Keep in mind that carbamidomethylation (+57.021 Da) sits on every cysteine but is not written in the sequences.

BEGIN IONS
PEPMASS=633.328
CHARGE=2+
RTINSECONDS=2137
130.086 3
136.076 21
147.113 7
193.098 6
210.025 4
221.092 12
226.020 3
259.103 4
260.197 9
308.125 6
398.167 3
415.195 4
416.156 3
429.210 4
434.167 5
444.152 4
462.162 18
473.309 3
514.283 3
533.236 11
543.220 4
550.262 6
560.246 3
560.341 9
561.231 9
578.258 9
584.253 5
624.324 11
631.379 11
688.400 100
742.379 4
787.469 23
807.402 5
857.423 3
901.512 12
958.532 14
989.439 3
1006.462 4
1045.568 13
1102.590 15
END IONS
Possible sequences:
1) YGSGNVGASNVIK - 99%
Modifications: none | Explained intensity: 84% | Cleavages seen: 11 of 12 | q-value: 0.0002 | Neutral mass: 1264.641 Da
Interpreted peaks: 130.086 [y1-NH3] | 136.076 [immonium Y] | 147.113 [y1] | 193.098 [a2] | 221.092 [b2] | 259.103 [internal SGN] | 260.197 [y2] | 308.125 [b3] | 462.162 [b5-NH3] | 473.309 [y4] | 514.283 [y11-H2O++] | 550.262 [a6] | 560.246 [b6-H2O] | 560.341 [y5] | 561.231 [b6-NH3] | 578.258 [b6] | 624.324 [p-H2O++] | 631.379 [y6] | 688.400 [y7] | 787.469 [y8] | 901.512 [y9] | 958.532 [y10] | 989.439 [b11-NH3] | 1006.462 [b11] | 1045.568 [y11] | 1102.590 [y12]

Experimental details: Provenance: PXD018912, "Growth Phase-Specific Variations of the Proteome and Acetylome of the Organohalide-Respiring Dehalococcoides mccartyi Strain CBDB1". The sample was taken from Dehalococcoides mccartyi CBDB1. Urea lysis with freeze/thaw and sonication, DTT/IAA, trypsin digestion, C18 desalting; acetyl-lysine peptides enriched with PTMScan antibody beads; nanoLC C18 100 min gradient, Orbitrap Fusion or Q Exactive HF, HCD data-dependent acquisition. Conditions of this sample: strain: CBDB1; material: cells; medium: carbonate-buffered synthetic medium with acetate, hydrogen and 1,2,3-trichlorobenzene. Proteolysis was carried out with trypsin.